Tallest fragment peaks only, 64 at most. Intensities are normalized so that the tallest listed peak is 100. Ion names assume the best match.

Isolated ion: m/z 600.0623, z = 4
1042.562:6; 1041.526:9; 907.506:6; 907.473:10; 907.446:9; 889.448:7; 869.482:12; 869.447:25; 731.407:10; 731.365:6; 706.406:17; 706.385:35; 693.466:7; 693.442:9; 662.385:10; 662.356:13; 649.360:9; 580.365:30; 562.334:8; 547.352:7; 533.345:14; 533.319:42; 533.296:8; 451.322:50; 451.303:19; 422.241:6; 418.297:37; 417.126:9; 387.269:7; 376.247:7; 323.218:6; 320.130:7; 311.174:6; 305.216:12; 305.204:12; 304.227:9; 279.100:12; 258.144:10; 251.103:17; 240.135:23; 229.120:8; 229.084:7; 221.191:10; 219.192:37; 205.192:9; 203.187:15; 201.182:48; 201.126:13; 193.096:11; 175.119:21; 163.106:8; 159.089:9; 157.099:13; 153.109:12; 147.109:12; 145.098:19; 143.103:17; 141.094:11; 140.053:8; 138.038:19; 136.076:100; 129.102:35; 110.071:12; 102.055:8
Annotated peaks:
ion	m/z
immonium Y	136.076
y1+	451.322
b2+	533.319
b1+	418.297
y2+	580.365
b3+	662.356
b6+	907.473
y3+	693.442
immonium E	102.055
b6-H2O+	889.448
Ranking:
* (itraq8)-LDESTGYIDYDQLEK(itraq8): 99%
Mods: an iTRAQ 8-plex tag on the N-terminus and an iTRAQ 8-plex tag on K15
Theoretical neutral mass: 2396.2209 Da
Matched intensity: 30%
Organism: Arachis hypogaea
Order taken from the database: S4-G6, Y7-Q12

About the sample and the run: The sample under study is from Arachis hypogaea. Experimental condition: run type: fraction series; material: shell; extract: high-pH reversed-phase peptide fraction; itraq channels: mixed treatment conditions. Cleaved with trypsin. Note that the instrument was TripleTOF 5600.